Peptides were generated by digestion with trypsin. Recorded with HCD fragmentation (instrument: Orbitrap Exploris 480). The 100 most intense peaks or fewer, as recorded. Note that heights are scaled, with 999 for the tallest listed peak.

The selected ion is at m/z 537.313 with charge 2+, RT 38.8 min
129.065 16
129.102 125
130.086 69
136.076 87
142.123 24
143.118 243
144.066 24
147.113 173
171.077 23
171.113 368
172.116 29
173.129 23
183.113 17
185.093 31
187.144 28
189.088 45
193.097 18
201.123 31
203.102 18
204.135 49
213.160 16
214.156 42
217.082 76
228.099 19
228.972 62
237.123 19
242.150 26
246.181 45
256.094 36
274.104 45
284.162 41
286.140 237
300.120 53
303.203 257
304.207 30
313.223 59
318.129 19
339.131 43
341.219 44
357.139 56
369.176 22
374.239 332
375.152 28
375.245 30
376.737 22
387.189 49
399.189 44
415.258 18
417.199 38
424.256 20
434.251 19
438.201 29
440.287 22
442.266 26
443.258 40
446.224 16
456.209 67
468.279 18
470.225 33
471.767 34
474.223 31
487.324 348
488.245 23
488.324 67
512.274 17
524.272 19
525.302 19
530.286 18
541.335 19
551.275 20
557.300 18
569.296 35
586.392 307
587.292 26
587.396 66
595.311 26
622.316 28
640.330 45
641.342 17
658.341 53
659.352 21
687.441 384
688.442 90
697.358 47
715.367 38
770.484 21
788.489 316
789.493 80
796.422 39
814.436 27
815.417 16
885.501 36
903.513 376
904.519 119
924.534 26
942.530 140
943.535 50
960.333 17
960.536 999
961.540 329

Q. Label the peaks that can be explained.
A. int. AG at 129.065; y1-H2O at 129.102; y1-NH3 at 130.086; a2 at 143.118; y1 at 147.113; b2 at 171.113; b2 iso1 at 172.116; int. TV-CO at 173.129; int. TV-H2O at 183.113; int. TT-H2O at 185.093; int. DT-CO at 189.088; int. TV at 201.123; int. TT at 203.102; int. VL at 213.160; int. DT at 217.082; int. LAG at 242.150; y2 at 246.181; int. GDT-H2O at 256.094; int. GDT at 274.104; b3 at 286.140; int. DTT-H2O at 300.120; y3 at 303.203; y3 iso1 at 304.207; int. DTT at 318.129; int. VLAG at 341.219; b4-H2O at 369.176; y4 at 374.239; int. GDTT at 375.152; y4 iso1 at 375.245; b4 at 387.189; int. TTVL at 415.258; int. DTTV at 417.199; y9-H2O^2 at 443.258; b5-H2O at 470.225; y10-H2O^2 at 471.767; y5 at 487.324; y5 iso1 at 488.324; b6-H2O at 569.296; y6 at 586.392; y6 iso1 at 587.396; y7 at 687.441; y7 iso1 at 688.442; y8-H2O at 770.484; y8 at 788.489; y8 iso1 at 789.493; y9-H2O at 885.501; y9 at 903.513; y9 iso1 at 904.519; y10-H2O at 942.530; y10-H2O iso1 at 943.535; y10 at 960.536; y10 iso1 at 961.540

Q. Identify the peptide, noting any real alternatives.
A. LGDTTVLAGVK (prob. 99%)